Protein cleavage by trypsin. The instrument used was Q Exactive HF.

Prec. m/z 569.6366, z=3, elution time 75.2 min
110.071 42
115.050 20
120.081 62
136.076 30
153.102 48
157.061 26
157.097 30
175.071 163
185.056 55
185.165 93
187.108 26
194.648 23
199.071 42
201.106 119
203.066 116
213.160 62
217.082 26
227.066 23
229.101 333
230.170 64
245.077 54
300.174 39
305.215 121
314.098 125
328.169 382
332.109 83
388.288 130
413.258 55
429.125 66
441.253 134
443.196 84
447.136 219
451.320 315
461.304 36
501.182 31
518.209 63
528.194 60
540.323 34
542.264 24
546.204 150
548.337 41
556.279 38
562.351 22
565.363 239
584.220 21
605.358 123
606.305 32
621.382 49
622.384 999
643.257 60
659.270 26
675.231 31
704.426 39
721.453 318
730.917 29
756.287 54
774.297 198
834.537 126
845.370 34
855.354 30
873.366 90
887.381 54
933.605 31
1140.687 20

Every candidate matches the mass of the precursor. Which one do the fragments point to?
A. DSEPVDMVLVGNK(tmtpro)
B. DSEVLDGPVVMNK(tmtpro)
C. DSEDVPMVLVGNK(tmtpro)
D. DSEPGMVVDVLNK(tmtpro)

The answer is C.

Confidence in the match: 0.99
What each peak is:
* 157.097 = internal VG
* 175.071 = a2
* 185.056 = b2-H2O
* 185.165 = internal VL-CO
* 199.071 = internal SE-H2O
* 201.106 = internal PM-CO
* 203.066 = b2
* 213.160 = internal VL
* 217.082 = internal SE
* 227.066 = internal ED-H2O
* 229.101 = internal PM
* 245.077 = internal ED
* 305.215 = whole tag
* 314.098 = b3-H2O
* 328.169 = internal VPM
* 332.109 = b3
* 429.125 = b4-H2O
* 441.253 = internal PMVL
* 443.196 = internal DVPM
* 447.136 = b4
* 451.320 = y1
* 518.209 = a5
* 528.194 = b5-H2O
* 540.323 = internal PMVLV
* 546.204 = b5
* 548.337 = y2-NH3
* 565.363 = y2
* 605.358 = y3-NH3
* 622.384 = y3
* 643.257 = b6
* 704.426 = y4-NH3
* 721.453 = y4
* 756.287 = b7-H2O
* 774.297 = b7
* 834.537 = y5
* 845.370 = a8
* 855.354 = b8-H2O
* 873.366 = b8
* 933.605 = y6